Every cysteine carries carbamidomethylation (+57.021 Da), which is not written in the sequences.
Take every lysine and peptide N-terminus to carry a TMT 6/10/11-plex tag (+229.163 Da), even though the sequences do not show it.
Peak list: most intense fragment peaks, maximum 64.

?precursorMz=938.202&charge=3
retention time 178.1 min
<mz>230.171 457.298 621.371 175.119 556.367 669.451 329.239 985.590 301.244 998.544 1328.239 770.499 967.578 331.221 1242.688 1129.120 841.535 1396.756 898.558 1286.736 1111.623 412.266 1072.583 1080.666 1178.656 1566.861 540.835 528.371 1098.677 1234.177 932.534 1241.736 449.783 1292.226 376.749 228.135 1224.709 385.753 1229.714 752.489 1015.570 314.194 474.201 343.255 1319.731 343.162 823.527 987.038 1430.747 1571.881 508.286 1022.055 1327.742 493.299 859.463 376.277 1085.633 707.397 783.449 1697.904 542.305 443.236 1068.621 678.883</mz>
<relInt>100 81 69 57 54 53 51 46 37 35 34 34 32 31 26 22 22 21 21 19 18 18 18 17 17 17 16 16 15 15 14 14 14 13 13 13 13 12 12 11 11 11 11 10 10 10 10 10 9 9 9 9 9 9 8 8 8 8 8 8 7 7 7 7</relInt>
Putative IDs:
#1 VQVLTAGSLMGLGDIISQQLVERR	confident
Modifications: only the fixed ones | Share of listed intensity explained: 84% | Bond coverage: 17 of 23 | Measured neutral mass: 2811.584 Da | Stretches of unproven order: S17-E22
Peak annotations: y1 +R (175.12); y2 +R (331.22); y8 (1015.57); y8++ (508.29); y10 +II (1241.74); y10++ (621.37); y11++ +D (678.88); y12++ +G (707.40); y19++ (1022.06); y20++ +T (1072.58); y21++ +L (1129.12); y22++ +V (1178.66); y23++ +Q (1242.69); b1 +V (329.24); b2 +Q (457.30); b3 +V (556.37); b4 +L (669.45); b5 +T (770.50); b6 +A (841.54); b7 +G (898.56); b8 +S (985.59); b9 +L (1098.68); b10 +M (1229.71); b11 +G (1286.74); b14 +LGD (1571.88); y2-NH3 (314.19); y3-NH3 (443.24); y4-NH3 (542.31); y6-NH3 (783.45); y8-NH3 (998.54); y9-NH3 (1111.62); y10-NH3 (1224.71); y12-NH3 (1396.76); y14-NH3 (1566.86); y15-NH3 (1697.90); y23-NH3++ (1234.18); b5-H2O (752.49); b6-H2O (823.53); b8-H2O (967.58); b9-H2O (1080.67); a1 (301.24); a3 (528.37); precursor-NH3+++ (932.53); internal QV (228.14); internal GLGD (343.16); tag ion (230.17)

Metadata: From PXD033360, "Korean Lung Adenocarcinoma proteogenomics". The specimen is from Homo sapiens. The sample: material: lung tissue; clinical group: never-smoker lung adenocarcinoma without EGFR or ALK alteration; extract: tryptic peptides, high-pH reversed-phase fraction, global proteome; fraction: 4. Enzyme: trypsin. The mass spectrometer used was Q Exactive, with HCD as the fragmentation method.